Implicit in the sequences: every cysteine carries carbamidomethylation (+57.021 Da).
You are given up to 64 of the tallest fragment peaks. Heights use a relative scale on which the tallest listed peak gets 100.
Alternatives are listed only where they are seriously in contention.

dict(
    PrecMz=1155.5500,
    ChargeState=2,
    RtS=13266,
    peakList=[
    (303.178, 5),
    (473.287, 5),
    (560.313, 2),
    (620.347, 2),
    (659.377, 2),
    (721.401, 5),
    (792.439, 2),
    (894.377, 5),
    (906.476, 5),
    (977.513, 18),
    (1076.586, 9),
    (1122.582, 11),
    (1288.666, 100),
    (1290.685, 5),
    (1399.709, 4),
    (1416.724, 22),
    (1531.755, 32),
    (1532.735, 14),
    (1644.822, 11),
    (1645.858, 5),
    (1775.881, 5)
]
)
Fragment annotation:
303.178 y3
473.287 y5
620.347 y6
721.401 y7
792.439 y8
906.476 y9
977.513 y10
1076.586 y11
1288.666 y13
1416.724 y14
1531.755 y15
1644.822 y16
1775.881 y17
894.377 b8
1399.709 y14-NH3
Peptide: FGLGCMLDQPDVANATFGLGAR, 99%
Formula: C100H156N28O31S2
Theoretical neutral mass: 2309.0933 Da
Explained intensity: 86%
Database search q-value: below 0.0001
Protein match: Carboxylesterase (estC, Q88NS7)
Taxon: Pseudomonas putida
Observed mass: 2309.085 Da

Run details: Origin (species): Pseudomonas putida KT2440. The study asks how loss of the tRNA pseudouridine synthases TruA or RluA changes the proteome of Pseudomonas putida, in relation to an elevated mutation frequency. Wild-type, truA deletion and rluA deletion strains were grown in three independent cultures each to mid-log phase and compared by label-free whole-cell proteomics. Experimental condition: strain: PaW85 (KT2440 isogenic); material: whole cells; genotype: wild type; medium: M9 glucose + casamino acids; time: mid-log phase. The peptides result from digestion with trypsin. Spectra were acquired on LTQ Orbitrap XL.